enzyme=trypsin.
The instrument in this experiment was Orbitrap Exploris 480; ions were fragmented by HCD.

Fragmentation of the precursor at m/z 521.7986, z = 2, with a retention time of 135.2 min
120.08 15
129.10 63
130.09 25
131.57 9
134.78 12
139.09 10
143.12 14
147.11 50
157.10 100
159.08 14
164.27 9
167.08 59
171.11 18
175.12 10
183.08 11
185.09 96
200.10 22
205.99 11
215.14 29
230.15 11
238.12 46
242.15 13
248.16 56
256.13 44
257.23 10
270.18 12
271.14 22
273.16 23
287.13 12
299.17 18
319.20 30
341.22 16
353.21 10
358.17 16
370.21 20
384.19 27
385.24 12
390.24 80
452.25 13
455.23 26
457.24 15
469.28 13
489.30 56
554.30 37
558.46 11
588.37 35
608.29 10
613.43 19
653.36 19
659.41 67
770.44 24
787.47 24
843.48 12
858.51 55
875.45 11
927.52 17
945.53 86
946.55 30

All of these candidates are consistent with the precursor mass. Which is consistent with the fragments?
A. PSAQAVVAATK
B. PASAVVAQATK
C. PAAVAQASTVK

Result: A, PSAQAVVAATK. b and y ions matched to peaks: 16 for A, 6 for B and 2 for C.

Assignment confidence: near certain
Labelled peaks: {"a(2)": 157.10, "b(2)": 185.09, "y(10)": 945.53, "y(4)": 390.24, "y(7)": 659.41, "y(1)-H2O": 129.10, "b(2)-H2O": 167.08, "y(5)": 489.30, "y(2)": 248.16, "y(9)": 858.51, "y(1)": 147.11, "b(3)-H2O": 238.12, "b(3)": 256.13, "b(6)": 554.30, "y(6)": 588.37, "y(3)": 319.20, "b(4)": 384.19, "b(5)": 455.23, "y(1)-NH3": 130.09, "y(8)-NH3": 770.44, "y(8)": 787.47, "internal AQ": 200.10, "internal AQA": 271.14, "internal AQAV": 370.21, "b(7)": 653.36, "internal QAV": 299.17, "internal AV": 171.11, "y(10)-H2O": 927.52, "internal AVVA": 341.22, "internal SA": 159.08, "internal AV-CO": 143.12, "internal VAA": 242.15, "internal AVV": 270.18, "internal SAQ": 287.13, "y(8)-H2O++": 385.24, "y(2)-H2O": 230.15}